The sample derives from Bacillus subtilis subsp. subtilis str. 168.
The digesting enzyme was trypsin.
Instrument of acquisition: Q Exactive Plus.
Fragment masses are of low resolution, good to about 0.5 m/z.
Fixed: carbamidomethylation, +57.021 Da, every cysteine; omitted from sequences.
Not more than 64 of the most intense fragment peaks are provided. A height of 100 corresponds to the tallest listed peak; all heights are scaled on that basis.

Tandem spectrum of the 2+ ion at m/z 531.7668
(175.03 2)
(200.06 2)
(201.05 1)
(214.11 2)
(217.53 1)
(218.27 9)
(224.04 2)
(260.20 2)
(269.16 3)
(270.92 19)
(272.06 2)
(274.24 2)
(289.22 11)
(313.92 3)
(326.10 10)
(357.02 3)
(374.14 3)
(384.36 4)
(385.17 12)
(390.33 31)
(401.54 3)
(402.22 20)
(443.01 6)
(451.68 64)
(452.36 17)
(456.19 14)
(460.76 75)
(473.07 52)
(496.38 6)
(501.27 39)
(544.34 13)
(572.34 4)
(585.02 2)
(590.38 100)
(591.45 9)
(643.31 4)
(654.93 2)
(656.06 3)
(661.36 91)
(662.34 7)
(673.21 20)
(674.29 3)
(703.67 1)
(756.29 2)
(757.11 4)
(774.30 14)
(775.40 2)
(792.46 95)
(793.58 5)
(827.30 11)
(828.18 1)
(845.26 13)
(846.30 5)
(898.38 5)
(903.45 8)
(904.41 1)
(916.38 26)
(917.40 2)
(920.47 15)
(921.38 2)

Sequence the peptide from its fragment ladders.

With m/z 531.7668 and charge 2+, the precursor has a neutral mass of 1061.519 Da.

y series read C-terminus first; origin at water plus a proton (19.018):
y2 218.27: +199.25 = maybe A + K/Q; order not shown
y3 289.22: +70.95 = A
y4 390.33: +101.11 = T
y6 590.38: +200.05 = maybe A + E, or L/I + S, or T + V; order not shown
y7 661.36: +70.98 = A
y8 792.46: +131.10 = M
y9 920.47: +128.01 = K/Q
From the last y ion to the whole peptide (MH+): 142.06 = a mass that would fit A + A

b series, N-terminal residue first, counted from a proton (1.007):
b ion 270.92: +269.91 = maybe N + R; order not shown
b ion 402.22: +131.30 = M
b ion 473.07: +70.85 = A
b ion 544.34: +71.27 = A
b ion 673.21: +128.87 = E
b ion 774.30: +101.09 = T
b ion 845.26: +70.96 = A
b ion 916.38: +71.12 = A
Going from the last b ion to the whole peptide (MH+ minus water): 128.14 = K/Q

So far the sequence reads <142.06>(K/Q)MAAETAA(K/Q), with masses in place of the unread parts.

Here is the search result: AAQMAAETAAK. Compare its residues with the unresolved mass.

142.06 = AA (calculated 142.074)
The whole peptide comes to 1061.518 Da, against 1061.519 measured.

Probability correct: 0.99
Peaks accounted for: y2-H2O 200.06 | y2 218.27 | b3 270.92 | y3 289.22 | a4 374.14 | b4-H2O 384.36 | b4-NH3 385.17 | y4 390.33 | b4 402.22 | b5-NH3 456.19 | y9++ 460.76 | b5 473.07 | y10++ 496.38 | b6 544.34 | y6-H2O 572.34 | y6 590.38 | y6 iso1 591.45 | y7-H2O 643.31 | y7 661.36 | y7 iso1 662.34 | b7 673.21 | b7 iso1 674.29 | b8-H2O 756.29 | b8 774.30 | y8 792.46 | y8 iso1 793.58 | b9-H2O 827.30 | b9-H2O iso1 828.18 | b9 845.26 | b9 iso1 846.30 | b10-H2O 898.38 | y9-NH3 903.45 | y9-NH3 iso1 904.41 | b10 916.38 | b10 iso1 917.40 | y9 920.47 | y9 iso1 921.38